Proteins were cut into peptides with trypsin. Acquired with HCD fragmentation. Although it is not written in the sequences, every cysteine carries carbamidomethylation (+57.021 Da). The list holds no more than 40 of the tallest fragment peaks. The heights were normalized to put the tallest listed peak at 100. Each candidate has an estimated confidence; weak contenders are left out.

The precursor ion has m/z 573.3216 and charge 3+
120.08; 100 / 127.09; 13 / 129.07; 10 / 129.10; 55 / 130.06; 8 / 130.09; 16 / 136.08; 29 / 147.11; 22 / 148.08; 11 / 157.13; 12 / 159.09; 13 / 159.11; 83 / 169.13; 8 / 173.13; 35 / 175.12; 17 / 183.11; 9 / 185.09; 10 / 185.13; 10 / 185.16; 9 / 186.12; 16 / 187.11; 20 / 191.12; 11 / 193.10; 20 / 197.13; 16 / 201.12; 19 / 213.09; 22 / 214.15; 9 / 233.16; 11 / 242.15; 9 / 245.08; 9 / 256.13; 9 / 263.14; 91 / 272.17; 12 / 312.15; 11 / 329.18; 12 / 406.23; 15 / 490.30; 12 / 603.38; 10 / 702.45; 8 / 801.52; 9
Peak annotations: 147.11 (y1 +K), 490.30 (y5), 603.38 (y6 +L), 702.45 (y7 +V), 801.52 (y8 +V), 129.10 (y1-H2O), 130.09 (y1-NH3), 191.12 (a2), 329.18 (int. LGTG), 120.08 (imm. F)
Sequences that fit:
  FADENVQIVVLGTGKK (prob. 0.90)
Matched intensity: 31%
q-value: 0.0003
Measured neutral mass: 1716.943 Da
Stretches of unproven order: F1-I8, G12-K15